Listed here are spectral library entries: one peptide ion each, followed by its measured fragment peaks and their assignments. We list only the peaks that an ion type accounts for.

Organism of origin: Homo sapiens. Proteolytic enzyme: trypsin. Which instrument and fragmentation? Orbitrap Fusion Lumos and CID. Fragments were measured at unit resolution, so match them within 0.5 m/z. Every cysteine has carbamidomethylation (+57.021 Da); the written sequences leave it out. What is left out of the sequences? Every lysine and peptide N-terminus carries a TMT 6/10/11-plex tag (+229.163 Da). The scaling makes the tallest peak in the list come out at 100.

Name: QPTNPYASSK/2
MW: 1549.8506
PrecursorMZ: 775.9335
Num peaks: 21
330.26 12 a1
358.28 35 b1
376.28 4 y1
463.36 6 y2
550.43 13 y3
556.34 4 b3
597.41 4 y9 2+
621.48 10 y4
642.47 3 a4
652.36 3 b4-H2O
670.44 25 b4
671.28 2 b4 iso1
784.49 2 y5
881.60 41 y6
930.51 5 b6
995.62 8 y7
1001.63 8 b7
1088.65 4 b8
1096.72 3 y8
1193.71 100 y9
1194.74 6 y9 iso1
Chance of being right: 0.99

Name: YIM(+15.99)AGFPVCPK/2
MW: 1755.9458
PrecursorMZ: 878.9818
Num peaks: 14
393.25 13 b1
473.44 44 y2
633.39 22 y3
781.50 15 b5
829.56 100 y5
830.46 8 y5 iso1
870.09 25 precursor-H2O 2+
928.57 63 b6
929.40 6 b6 iso1
1033.60 21 y7
1104.82 16 y8
1124.73 18 b8
1284.68 32 b9
1285.77 10 b9 iso1
Chance of being right: 0.99

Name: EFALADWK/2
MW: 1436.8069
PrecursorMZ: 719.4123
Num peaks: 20
331.21 4 a1
359.26 13 b1
360.23 4 b1 iso1
376.32 16 y1
377.28 3 y1 iso1
478.31 3 a2
506.32 12 b2
507.32 5 b2 iso1
549.37 2 a3
562.39 100 y2
577.40 23 b3
662.49 3 a4
677.48 12 y3
690.52 15 b4
748.47 14 y4
761.48 9 b5
861.53 6 y5
876.55 65 b6
932.67 5 y6
1079.65 5 y7
Chance of being right: 0.99

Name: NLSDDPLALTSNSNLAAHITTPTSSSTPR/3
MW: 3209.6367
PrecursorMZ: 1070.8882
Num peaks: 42
643.02 12 y12 2+
659.37 24 b4
660.38 9 b4 iso1
678.50 4 y13 2+
770.60 6 y15 2+
774.43 82 b5
775.47 21 b5 iso1
832.48 55 y8
833.47 19 y8 iso1
871.44 6 b6
893.24 29 b15 2+
933.56 24 y9
934.51 9 y9 iso1
984.57 15 b7
985.56 5 b7 iso1
1032.93 50 b18 2+
1034.57 69 y10
1035.55 40 y10 iso1
1055.55 16 b8
1089.41 18 b19 2+
1147.63 40 y11
1148.66 20 y11 iso1
1168.74 42 b9
1169.78 15 b9 iso1
1190.57 21 b21 2+
1219.53 100 y24 2+
1269.67 11 b10
1270.81 6 b10 iso1
1284.71 36 y12
1285.70 25 y12 iso1
1355.76 25 y13
1356.76 31 b11
1357.76 6 b11 iso1
1426.74 23 y14
1427.79 14 y14 iso1
1453.76 4 b12-NH3
1654.90 4 b14-NH3
1784.86 4 b15
1856.04 8 b16
1857.00 7 b16 iso1
1927.04 19 b17
1928.06 20 b17 iso1
Chance of being right: 0.99

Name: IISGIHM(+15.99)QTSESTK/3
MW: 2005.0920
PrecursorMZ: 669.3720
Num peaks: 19
376.33 3 y1
477.33 3 y2
478.41 1 y2 iso1
499.56 6 b7 2+
563.57 7 b8 2+
564.40 9 y3
565.40 3 y3 iso1
579.05 3 y8 2+
648.44 100 b10-H2O 2+
657.82 9 b10 2+
693.43 3 y4
694.37 2 y4 iso1
713.51 7 b5
714.61 4 b5 iso1
780.49 8 y5
781.45 4 y5 iso1
850.58 3 b6
881.57 5 y6
882.55 3 y6 iso1
Chance of being right: 0.99

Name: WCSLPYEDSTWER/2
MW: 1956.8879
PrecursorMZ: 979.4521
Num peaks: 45
388.32 4 a1
416.31 11 b1
473.29 3 y3-NH3
490.30 2 y3
548.32 3 a2
576.36 12 b2
591.37 2 y4
635.40 7 a3
645.40 6 b3-H2O
660.35 4 y5-H2O
663.42 30 b3
678.43 90 y5
679.44 3 y5 iso1
748.48 21 a4
758.45 11 b4-H2O
776.48 61 b4
777.28 3 b4 iso1
793.43 17 y6
794.48 3 y6 iso1
873.56 2 b5
922.51 4 y7
970.52 9 precursor-H2O 2+
1036.59 7 b6
1085.52 5 y8
1137.63 2 a7
1164.57 3 y9-H2O
1165.64 23 b7
1182.59 100 y9
1183.62 12 y9 iso1
1280.68 92 b8
1281.77 4 b8 iso1
1295.69 12 y10
1364.63 2 y11-H2O
1367.65 6 b9
1382.73 22 y11
1383.56 1 y11 iso1
1450.66 5 b10-H2O
1451.66 2 b10-H2O iso1
1468.77 10 b10
1525.73 5 y12-NH3
1542.72 34 y12
1543.74 2 y12 iso1
1654.86 5 b11
1783.82 15 b12
1784.74 2 b12 iso1
Chance of being right: 0.99